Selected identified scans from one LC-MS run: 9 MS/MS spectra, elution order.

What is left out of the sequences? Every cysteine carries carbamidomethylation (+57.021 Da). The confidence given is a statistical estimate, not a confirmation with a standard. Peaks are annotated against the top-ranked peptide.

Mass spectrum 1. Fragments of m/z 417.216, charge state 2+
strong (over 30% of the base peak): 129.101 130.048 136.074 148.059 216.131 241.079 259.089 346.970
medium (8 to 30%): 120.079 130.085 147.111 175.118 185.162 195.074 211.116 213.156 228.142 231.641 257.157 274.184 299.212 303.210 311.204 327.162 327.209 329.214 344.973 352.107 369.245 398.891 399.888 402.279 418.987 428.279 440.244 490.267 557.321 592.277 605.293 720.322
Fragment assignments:
y1: 148.059
b2: 216.131
b3: 329.214
b4: 428.279
b5: 557.321
y1-H2O: 130.048
y2-H2O: 259.089
b3-H2O: 311.204
Peptide: SKIVEEE
Est. probability: 0.98
Modifications: none
Elemental formula: C35H60N8O15
Backbone bonds with an ion: 5 of 6
Stretches of unproven order: S1-K2
Likely interfering peptide: ARVYDDEVRK (3+), giving y1 147.111, b2 228.142, y2 303.210, b3 327.209, y3 402.279, b5 605.293, b6 720.322

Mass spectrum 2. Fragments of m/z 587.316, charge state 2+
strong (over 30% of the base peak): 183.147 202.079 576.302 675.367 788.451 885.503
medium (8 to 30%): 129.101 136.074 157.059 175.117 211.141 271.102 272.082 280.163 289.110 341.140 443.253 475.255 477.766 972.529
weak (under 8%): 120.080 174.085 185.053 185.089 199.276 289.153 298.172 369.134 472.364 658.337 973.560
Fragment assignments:
y1: 175.117
y4: 475.255
y5: 576.302
y6: 675.367
y7: 788.451
y8: 885.503
y8²⁺: 443.253
y9: 972.529
b2: 202.079
b3: 289.110
y6-NH3: 658.337
y9-H2O²⁺: 477.766
b2-NH3: 185.053
b3-H2O: 271.102
b3-NH3: 272.082
b4-NH3: 369.134
a2: 174.085
PI-CO internal: 183.147
SP internal: 185.089
PI internal: 211.141
SPI-H2O internal: 280.163
SPI internal: 298.172
Peptide: SNSPIVTSVNR
Est. probability: 0.99
Modifications: none
Elemental formula: C48H84N16O18
Backbone bonds with an ion: 7 of 10
Taxon: Arabidopsis thaliana
Stretches of unproven order: S1-N2, S8-N10

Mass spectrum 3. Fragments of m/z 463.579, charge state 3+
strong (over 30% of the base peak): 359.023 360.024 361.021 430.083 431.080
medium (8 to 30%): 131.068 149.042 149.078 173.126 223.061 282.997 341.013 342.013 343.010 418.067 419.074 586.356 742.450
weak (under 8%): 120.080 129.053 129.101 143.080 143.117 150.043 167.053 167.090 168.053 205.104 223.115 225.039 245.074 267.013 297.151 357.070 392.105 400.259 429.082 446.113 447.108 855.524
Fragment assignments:
y3: 400.259
y5: 586.356
y7: 742.450
y8: 855.524
b2: 143.080
y1-H2O: 129.101
Peptide: AADEM(ox)IGVSVPRK
Est. probability: 0.90
Modifications: oxidation on M5
Elemental formula: C58H101N17O20S
Backbone bonds with an ion: 5 of 12
Stretches of unproven order: D3-M5, G7-V8, S9-V10, P11-K13

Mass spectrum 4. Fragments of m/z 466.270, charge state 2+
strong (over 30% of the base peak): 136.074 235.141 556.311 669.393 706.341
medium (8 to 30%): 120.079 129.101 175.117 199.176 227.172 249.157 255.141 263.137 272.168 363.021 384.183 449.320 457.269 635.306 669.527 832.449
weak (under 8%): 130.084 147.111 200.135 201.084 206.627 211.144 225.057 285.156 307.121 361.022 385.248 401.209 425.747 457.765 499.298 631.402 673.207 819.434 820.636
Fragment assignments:
y1: 175.117
y2: 272.168
y3: 385.248
y4: 499.298
y5: 556.311
y6: 669.393
y7: 832.449
b2: 263.137
y2-NH3: 255.141
a2: 235.141
parent-H2O²⁺: 457.269
Y immonium: 136.074
Peptide: VYIGNIPR
Est. probability: 0.99
Modifications: none
Elemental formula: C43H70N12O11
Backbone bonds with an ion: 7 of 7
Stretches of unproven order: none

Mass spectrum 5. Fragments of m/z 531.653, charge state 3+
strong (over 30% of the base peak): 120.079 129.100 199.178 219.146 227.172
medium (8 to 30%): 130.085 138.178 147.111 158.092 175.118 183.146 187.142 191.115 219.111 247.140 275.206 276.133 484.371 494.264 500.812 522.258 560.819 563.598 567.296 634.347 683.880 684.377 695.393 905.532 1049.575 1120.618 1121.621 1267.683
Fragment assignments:
y1: 147.111
y2: 275.206
y5: 695.393
y7: 905.532
y9: 1049.575
y10: 1120.618
y10²⁺: 560.819
y11: 1267.683
y11²⁺: 634.347
y12²⁺: 683.880
b2: 227.172
y1-H2O: 129.100
y1-NH3: 130.085
a2: 199.178
FA-CO internal: 191.115
FA internal: 219.111
VF-CO internal: 219.146
VF internal: 247.140
F immonium: 120.079
y10 isotope: 1121.621
Peptide: IIVFAGSPIKYEKK
Est. probability: 0.90
Modifications: none
Elemental formula: C77H125N17O19
Backbone bonds with an ion: 8 of 13
Stretches of unproven order: G6-S7, P8-I9, K10-E12

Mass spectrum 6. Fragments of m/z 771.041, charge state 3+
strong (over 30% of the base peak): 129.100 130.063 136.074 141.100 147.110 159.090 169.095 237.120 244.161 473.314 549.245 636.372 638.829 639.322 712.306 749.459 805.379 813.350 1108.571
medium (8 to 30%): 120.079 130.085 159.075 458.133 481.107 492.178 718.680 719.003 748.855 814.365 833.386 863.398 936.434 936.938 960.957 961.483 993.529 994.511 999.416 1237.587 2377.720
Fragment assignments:
y1: 147.110
y4: 473.314
y5: 636.372
y6: 749.459
y8: 993.529
y10: 1237.587
y13²⁺: 748.855
y16²⁺: 936.434
b2: 159.075
y1-H2O: 129.100
y1-NH3: 130.085
Y immonium: 136.074
y16²⁺ isotope: 936.938
Peptide: ASPALM(ox)DLSTADEEDLYGRLK
Est. probability: 0.90
Modifications: oxidation on M6
Elemental formula: C98H159N25O37S
Backbone bonds with an ion: 9 of 20
Stretches of unproven order: A1-S2, P3-L5, M6-L8, S9-A11, D12-E13, E14-D15, G18-L20

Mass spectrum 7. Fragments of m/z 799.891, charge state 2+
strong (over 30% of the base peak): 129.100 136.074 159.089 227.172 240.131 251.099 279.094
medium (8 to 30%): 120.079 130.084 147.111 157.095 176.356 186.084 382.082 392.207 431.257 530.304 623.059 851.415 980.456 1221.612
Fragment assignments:
y1: 147.111
y4: 431.257
y7: 851.415
y8: 980.456
b2: 279.094
y1-H2O: 129.100
y1-NH3: 130.084
a2: 251.099
VG internal: 157.095
Y immonium: 136.074
Peptide: DYVGALEQYENGIK
Est. probability: 0.90
Modifications: none
Elemental formula: C71H107N17O25
Backbone bonds with an ion: 5 of 13
Stretches of unproven order: D1-Y2, V3-L6, Q8-E10, N11-I13

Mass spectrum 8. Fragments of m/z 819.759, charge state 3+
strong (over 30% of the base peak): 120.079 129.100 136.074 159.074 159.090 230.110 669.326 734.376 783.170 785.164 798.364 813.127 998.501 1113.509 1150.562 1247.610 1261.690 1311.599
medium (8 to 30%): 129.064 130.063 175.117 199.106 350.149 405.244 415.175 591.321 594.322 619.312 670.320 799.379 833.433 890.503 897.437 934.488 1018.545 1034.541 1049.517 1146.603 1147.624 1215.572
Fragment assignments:
y1: 175.117
y5: 669.326
y6: 798.364
y7: 897.437
y9: 1113.509
y11: 1311.599
b3: 405.244
b4: 591.321
b7: 890.503
y6-CH4SO: 734.376
y8-CH4SO: 934.488
y9-CH4SO: 1049.517
y10-CH4SO: 1150.562
y11-CH4SO: 1247.610
PTDT internal: 415.175
F immonium: 120.079
Y immonium: 136.074
W immonium: 159.090
Peptide: IKYWLSVGAQPTDTVESM(ox)LFR
Est. probability: 0.90
Modifications: oxidation on M18
Elemental formula: C112H173N27O33S
Backbone bonds with an ion: 9 of 20
Stretches of unproven order: I1-Y3, L5-V7, G8-Q10, P11-T12, D13-T14, S17-F20

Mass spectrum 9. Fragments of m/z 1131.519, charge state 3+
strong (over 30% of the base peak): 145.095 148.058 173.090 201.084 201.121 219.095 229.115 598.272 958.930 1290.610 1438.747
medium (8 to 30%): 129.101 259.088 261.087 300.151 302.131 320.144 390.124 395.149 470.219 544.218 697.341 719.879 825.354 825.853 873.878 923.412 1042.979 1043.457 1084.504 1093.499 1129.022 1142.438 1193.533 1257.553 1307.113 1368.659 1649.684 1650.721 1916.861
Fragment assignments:
y1: 148.058
y2: 219.095
y3: 320.144
b2: 201.121
b14: 1649.684
b14²⁺: 825.354
b15²⁺: 873.878
b16²⁺: 923.412
b17: 1916.861
b17²⁺: 958.930
b19²⁺: 1042.979
b20²⁺: 1093.499
b21²⁺: 1129.022
b22²⁺: 1193.533
b23²⁺: 1257.553
b24²⁺: 1307.113
y2-H2O: 201.084
y3-H2O: 302.131
b20-H2O²⁺: 1084.504
AT-CO internal: 145.095
AT internal: 173.090
EE internal: 259.088
ME internal: 261.087
GEL internal: 300.151
PATAE internal: 470.219
PATAEQ internal: 598.272
b14²⁺ isotope: 825.853
Peptide: LSGDDVGELHYHYYPVAPATAEQVMEEATAE
Est. probability: 0.90
Modifications: none
Elemental formula: C149H218N36O53S
Backbone bonds with an ion: 14 of 30
Stretches of unproven order: L1-S2, G3-Y14, P18-A19, M25-A28

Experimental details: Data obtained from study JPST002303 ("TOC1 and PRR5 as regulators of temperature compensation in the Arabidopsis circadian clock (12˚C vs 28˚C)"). The sample is from Arabidopsis thaliana. Protein cleavage by trypsin. Measured on Orbitrap Exploris 480 (HCD).